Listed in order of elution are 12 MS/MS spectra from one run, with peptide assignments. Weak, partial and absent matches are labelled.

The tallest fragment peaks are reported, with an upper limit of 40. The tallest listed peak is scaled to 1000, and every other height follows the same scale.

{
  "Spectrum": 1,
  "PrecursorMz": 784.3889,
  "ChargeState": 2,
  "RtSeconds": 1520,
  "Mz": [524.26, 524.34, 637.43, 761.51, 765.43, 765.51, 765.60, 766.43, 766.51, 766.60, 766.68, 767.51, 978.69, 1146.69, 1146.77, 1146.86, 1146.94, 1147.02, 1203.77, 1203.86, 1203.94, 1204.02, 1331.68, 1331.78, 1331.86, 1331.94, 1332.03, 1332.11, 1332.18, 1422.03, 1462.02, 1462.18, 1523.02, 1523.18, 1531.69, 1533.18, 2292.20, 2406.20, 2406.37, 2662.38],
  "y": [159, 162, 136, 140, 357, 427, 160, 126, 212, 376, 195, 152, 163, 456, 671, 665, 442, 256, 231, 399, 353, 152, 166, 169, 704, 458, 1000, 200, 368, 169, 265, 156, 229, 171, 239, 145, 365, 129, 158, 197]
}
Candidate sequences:
1. (cam)-HVKPTNEDSEGGIK | 15%
2. H(cam)VKPTNEDSEGGIK | 10%
3. HVK(cam)PTNEDSEGGIK | 5%
The peaks do not settle the modification site.
Observed mass: 1566.763 Da
Marked peaks (first sequence): 1146.77 (y11), 1422.03 (b13), 978.69 (b8)

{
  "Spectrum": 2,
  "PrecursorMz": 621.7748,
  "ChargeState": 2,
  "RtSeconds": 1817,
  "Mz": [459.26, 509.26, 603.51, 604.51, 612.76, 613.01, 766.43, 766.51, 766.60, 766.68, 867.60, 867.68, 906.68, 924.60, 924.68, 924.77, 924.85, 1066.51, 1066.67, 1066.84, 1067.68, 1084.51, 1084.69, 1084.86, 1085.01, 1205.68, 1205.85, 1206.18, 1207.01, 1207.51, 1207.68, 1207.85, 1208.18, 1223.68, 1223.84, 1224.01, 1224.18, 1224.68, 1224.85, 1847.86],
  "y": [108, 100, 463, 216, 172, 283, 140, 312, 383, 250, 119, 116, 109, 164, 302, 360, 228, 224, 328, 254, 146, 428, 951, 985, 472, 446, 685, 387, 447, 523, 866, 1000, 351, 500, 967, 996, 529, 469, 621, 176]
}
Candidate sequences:
1. GTC(cam)GTYNNDIK | 90%
PTMs: carbamidomethylation on C3; Monoisotopic mass: 1241.5347 Da; Mass error: +0.3 ppm; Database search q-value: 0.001; Observed mass: 1241.535 Da
Marked peaks: 1084.86 (y9), 603.51 (y5), 766.60 (y6), 924.77 (y8), 613.01 (p-H2O^2), 1066.84 (y9-H2O), 604.51 (y5 isotope), 1067.68 (y9-H2O isotope), 867.60 (y7), 906.68 (y8-H2O), 459.26 (b5-H2O)

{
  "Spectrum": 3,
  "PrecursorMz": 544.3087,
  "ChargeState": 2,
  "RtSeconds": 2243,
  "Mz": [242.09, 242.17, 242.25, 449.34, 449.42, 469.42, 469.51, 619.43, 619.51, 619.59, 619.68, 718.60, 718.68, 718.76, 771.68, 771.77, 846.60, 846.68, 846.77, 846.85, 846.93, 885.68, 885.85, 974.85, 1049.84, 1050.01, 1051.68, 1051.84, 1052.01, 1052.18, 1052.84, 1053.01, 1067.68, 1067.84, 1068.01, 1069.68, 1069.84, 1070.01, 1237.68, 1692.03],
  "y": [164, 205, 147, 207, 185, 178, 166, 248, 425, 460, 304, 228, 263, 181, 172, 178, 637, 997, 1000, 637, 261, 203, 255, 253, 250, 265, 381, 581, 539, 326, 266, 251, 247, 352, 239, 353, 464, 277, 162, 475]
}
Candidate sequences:
1. IQQVGLSTNK | 80%
Observed mass: 1086.603 Da
Marked peaks: 846.77 (y8), 619.59 (y6), 718.68 (y7), 974.85 (y9), 449.34 (y4), 242.17 (b2), 469.42 (b4)

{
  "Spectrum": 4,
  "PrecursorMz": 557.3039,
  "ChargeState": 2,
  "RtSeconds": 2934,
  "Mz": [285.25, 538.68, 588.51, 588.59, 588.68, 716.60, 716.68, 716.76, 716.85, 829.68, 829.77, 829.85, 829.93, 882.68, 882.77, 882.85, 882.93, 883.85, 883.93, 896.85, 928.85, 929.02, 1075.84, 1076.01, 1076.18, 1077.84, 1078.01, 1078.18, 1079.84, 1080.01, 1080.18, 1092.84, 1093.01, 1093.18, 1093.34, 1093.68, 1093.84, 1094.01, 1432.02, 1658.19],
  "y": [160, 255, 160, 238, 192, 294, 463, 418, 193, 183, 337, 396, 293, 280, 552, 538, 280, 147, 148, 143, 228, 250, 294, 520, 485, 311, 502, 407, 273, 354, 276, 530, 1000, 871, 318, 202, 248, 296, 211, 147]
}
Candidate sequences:
1. ANVLQENGLR | 65%
Observed mass: 1112.593 Da
Marked peaks: 716.68 (y6), 829.85 (y7), 929.02 (y8), 588.59 (y5), 285.25 (b3)

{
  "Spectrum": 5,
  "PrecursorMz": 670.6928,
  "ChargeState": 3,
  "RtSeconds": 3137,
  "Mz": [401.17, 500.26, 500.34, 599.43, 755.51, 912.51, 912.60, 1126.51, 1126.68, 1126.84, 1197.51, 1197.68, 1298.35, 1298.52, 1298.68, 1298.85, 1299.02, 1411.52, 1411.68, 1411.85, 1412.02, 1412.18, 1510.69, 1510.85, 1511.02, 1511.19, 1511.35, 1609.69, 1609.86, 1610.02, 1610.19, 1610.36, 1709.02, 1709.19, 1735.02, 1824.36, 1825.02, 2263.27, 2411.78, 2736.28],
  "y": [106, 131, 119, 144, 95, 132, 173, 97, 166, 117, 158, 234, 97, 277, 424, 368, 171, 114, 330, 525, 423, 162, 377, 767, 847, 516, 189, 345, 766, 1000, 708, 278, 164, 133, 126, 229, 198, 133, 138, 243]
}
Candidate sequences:
1. DADVVVITAGRPQ(deam)KPGETR | 60%
2. DADVVVITAGR(cit)PQKPGETR | 30%
The peaks do not settle the modification site.
Observed mass: 2009.057 Da
Marked peaks (first sequence): 1610.02 (y15), 1511.02 (y14), 1411.85 (y13), 1298.68 (y12), 1197.68 (y11), 1824.36 (y17), 912.60 (y17^2), 1126.68 (y10), 1709.02 (y16), 599.43 (b6 or y11^2), 500.26 (b5), 1735.02 (b17), 401.17 (b4)

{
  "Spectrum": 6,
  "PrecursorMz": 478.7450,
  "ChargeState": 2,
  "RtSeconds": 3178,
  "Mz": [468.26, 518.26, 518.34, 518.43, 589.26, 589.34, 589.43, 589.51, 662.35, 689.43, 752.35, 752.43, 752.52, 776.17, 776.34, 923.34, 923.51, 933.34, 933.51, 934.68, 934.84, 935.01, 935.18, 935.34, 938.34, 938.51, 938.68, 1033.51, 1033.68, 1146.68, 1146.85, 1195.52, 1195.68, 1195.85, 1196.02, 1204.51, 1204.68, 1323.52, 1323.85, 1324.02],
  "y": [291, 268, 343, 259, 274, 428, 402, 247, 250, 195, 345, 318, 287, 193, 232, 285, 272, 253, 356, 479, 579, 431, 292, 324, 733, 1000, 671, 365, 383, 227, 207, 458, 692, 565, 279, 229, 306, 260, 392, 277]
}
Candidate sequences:
1. FGYATELR | 75%
Observed mass: 955.475 Da
Marked peaks: 589.34 (y5), 752.35 (y6), 518.34 (y4)

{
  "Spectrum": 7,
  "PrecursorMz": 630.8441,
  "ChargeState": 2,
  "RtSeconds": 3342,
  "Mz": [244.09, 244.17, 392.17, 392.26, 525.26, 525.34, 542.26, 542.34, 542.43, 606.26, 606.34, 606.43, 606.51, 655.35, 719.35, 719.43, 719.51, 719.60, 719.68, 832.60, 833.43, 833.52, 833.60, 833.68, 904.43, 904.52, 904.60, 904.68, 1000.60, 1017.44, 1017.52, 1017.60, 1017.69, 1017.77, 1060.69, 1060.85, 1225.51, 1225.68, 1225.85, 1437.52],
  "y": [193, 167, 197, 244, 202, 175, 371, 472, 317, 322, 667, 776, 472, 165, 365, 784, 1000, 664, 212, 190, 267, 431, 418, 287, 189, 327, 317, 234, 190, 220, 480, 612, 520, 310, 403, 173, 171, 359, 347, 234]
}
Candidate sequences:
1. AENNLITITGSK | 90%
PTMs: none; Monoisotopic mass: 1259.6721 Da; Mass error: +1.2 ppm; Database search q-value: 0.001; Observed mass: 1259.674 Da
Marked peaks: 719.51 (y7), 606.43 (y6), 542.34 (b5), 1060.69 (y10), 392.26 (y4), 525.26 (b5-NH3), 832.60 (y8), 655.35 (b6)

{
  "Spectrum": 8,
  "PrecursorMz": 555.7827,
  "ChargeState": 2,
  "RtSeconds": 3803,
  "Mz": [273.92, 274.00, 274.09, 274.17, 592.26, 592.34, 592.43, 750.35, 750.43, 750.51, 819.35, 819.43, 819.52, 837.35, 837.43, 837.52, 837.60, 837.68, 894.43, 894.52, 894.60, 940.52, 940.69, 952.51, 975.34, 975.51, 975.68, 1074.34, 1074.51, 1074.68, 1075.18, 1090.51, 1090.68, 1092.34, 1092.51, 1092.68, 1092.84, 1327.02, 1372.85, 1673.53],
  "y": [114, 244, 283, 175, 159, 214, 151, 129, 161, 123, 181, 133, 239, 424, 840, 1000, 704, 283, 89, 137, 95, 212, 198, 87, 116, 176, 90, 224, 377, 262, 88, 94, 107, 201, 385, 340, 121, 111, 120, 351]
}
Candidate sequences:
1. SWSSAGAIGFK | 60%
Observed mass: 1109.551 Da
Marked peaks: 837.52 (y9), 274.09 (b2), 819.52 (y9-H2O), 592.34 (y6), 750.43 (y8)

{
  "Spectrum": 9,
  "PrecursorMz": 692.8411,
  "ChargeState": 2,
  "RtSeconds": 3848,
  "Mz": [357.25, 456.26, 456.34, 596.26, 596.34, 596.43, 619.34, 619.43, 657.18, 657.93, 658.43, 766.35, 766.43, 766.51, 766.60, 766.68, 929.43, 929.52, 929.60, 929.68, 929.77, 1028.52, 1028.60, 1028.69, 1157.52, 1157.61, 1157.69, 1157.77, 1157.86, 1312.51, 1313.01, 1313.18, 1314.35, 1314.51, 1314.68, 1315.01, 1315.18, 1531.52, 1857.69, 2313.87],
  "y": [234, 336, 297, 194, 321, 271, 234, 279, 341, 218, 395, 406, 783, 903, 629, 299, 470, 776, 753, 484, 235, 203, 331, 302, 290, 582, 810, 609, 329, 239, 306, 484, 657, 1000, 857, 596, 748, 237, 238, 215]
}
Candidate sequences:
1. (cam)-GIEVYGINDGYK | 25%
Observed mass: 1383.668 Da
Marked peaks: 766.51 (y7), 1157.69 (y10), 929.52 (y8), 658.43 (b6-H2O), 456.26 (b4), 1028.60 (y9), 596.34 (y5), 619.43 (b5), 357.25 (b3)

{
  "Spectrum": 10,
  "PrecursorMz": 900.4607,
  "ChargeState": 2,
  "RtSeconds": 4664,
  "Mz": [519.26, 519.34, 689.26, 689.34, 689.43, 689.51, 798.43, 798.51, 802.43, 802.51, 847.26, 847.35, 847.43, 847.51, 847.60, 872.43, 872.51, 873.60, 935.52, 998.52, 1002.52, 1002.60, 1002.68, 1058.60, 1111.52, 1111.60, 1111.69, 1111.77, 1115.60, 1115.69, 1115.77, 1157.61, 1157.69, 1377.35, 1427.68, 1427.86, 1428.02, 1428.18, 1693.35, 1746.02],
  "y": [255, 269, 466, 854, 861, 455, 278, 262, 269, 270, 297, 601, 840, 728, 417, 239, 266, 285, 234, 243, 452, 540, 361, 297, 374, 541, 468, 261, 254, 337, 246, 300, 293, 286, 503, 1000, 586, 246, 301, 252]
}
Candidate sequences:
1. SGIDPSQIEAIGITNQ(deam)R | 50%
2. SGIDPSQIEAIGITN(deam)QR | 40%
The peaks do not settle the modification site.
Observed mass: 1798.907 Da
Marked peaks (first sequence): 1427.86 (y13), 689.43 (y6), 1111.60 (b11), 1002.60 (y9), 1115.69 (y10), 873.60 (y8), 798.43 (b8), 802.51 (y7), 519.34 (y4), 998.52 (b10)

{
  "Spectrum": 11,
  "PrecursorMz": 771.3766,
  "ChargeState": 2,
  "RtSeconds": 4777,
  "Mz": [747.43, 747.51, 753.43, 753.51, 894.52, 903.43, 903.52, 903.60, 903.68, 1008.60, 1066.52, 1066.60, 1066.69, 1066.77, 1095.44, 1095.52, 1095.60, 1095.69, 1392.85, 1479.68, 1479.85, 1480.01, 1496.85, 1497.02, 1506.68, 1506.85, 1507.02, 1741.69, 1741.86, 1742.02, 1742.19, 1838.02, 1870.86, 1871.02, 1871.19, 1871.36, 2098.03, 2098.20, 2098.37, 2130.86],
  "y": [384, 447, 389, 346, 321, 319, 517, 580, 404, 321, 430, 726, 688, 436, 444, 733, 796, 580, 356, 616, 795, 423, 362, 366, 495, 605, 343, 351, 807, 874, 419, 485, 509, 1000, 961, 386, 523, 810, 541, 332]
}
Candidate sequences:
1. EGFISNFTVEGDVK | 80%
Observed mass: 1540.739 Da
Marked peaks: 1095.60 (y10), 747.51 (y7), 894.52 (y8), 1008.60 (y9)

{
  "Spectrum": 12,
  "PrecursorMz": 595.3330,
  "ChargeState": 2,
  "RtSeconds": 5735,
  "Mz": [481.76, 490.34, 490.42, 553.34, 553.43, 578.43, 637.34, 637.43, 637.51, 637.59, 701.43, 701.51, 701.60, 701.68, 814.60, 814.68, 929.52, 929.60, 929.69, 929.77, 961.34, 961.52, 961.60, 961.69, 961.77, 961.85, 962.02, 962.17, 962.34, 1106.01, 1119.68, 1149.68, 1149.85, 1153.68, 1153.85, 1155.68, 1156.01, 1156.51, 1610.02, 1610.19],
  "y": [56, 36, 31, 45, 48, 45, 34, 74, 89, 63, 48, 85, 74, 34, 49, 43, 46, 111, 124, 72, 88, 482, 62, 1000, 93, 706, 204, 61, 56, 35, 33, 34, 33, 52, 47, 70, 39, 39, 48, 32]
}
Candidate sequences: none found
Observed mass: 1188.651 Da

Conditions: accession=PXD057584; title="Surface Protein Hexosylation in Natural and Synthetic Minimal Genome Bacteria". The study's record names Mycoplasmoides genitalium G37 and Mycoplasma mycoides subsp. capri str. GM12. Sample details: strain: JCVI-Syn3A; material: membrane-enriched cell fraction; genotype: synthetic minimal genome; medium: SP4 medium with 3 mg/mL maltose; time: stationary phase; extract: trypsin/Lys-C digest, C18 cleanup. Peptides were generated by digestion with trypsin. The experiment used LTQ Orbitrap Velos Pro as its mass spectrometer. Fragment masses are of low resolution, good to about 0.5 m/z.